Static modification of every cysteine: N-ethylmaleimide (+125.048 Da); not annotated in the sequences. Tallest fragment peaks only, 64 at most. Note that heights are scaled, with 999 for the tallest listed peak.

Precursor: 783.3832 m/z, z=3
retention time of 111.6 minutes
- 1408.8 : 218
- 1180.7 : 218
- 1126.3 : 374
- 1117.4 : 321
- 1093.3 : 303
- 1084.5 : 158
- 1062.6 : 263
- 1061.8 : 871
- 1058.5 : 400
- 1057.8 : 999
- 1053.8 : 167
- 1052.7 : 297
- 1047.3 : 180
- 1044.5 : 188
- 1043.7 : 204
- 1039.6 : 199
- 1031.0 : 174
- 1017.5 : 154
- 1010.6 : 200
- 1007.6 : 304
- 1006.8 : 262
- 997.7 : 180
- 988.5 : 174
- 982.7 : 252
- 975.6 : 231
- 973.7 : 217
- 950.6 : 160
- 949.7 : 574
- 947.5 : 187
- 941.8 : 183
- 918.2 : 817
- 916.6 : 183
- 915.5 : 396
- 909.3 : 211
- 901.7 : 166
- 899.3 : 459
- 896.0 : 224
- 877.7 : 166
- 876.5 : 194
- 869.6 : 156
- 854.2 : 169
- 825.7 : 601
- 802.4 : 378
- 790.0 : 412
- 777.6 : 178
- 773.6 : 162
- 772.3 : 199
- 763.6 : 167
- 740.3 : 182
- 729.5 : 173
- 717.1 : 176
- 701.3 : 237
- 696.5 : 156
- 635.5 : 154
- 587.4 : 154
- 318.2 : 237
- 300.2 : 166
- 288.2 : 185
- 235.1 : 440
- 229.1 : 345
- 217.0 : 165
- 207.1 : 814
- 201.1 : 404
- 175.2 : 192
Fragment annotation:
- 175.2: y1 +R
- 587.4: y5
- 701.3: y6 +N
- 802.4: y7 +T
- 915.5: y8 +L
- 1043.7: y9 +Q
- 1180.7: y10 +H
- 1408.8: y11 +C
- 790.0: y13²⁺ +GL
- 825.7: y14²⁺ +A
- 899.3: y15²⁺ +F
- 949.7: y16²⁺ +T
- 1057.8: y18²⁺ +TD
- 1093.3: y19²⁺ +A
- 235.1: b2 +YA
- 973.7: b17²⁺
- 217.0: b2-H2O
- 318.2: b3-H2O
- 207.1: a2
- 777.6: p-H2O³⁺
- 916.6: y8 isotope
Likeliest peptide: YATDTFAGLCHQLTNALVER (0.99)
Monoisotopic mass: 2347.1267 Da
Matched intensity: 42%
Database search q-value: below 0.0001
Observed mass: 2347.128 Da

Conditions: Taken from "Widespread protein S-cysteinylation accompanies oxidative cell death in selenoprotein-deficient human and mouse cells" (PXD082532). Species in the dataset: Homo sapiens and Mus musculus. Sample details: extract: in-gel tryptic digest. enzyme=trypsin. Instrument used: Orbitrap Fusion Lumos. Fragmentation used: HCD. Expect fragment mass errors of up to 0.5 m/z.